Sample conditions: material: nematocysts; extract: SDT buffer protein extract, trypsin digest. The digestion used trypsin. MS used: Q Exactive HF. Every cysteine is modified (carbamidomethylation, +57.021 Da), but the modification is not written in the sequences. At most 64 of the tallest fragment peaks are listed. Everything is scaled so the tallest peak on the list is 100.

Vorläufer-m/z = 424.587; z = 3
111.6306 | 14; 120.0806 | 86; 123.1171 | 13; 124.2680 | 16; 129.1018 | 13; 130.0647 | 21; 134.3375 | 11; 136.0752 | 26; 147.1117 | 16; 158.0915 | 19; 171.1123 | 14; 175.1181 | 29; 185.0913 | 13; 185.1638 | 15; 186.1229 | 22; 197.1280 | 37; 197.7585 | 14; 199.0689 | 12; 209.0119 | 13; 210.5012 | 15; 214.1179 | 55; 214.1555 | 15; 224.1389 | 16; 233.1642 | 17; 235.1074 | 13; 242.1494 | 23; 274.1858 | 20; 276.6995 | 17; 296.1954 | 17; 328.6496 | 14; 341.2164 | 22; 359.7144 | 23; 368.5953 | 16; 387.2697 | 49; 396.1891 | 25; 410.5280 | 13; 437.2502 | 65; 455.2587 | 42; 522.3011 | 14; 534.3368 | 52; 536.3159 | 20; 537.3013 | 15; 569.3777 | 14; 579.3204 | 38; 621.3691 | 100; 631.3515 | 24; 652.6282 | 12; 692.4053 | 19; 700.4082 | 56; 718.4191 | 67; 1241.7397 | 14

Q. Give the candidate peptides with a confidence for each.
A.
1) QLVNVPSFIVR - very high

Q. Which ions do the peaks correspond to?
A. 175.12: y1; 274.19: y2; 387.27: y3; 534.34: y4; 621.37: y5; 718.42: y6; 359.71: y6^2+; 242.15: b2; 341.22: b3; 455.26: b4; 158.09: y1-NH3; 700.41: y6-H2O; 224.14: b2-H2O; 437.25: b4-H2O; 536.32: b5-H2O; 537.30: b5-NH3; 214.16: a2; 185.09: PS internal; 186.12: VN-CO internal; 197.13: VP internal; 214.12: VN internal; 235.11: SF internal; 120.08: immonium F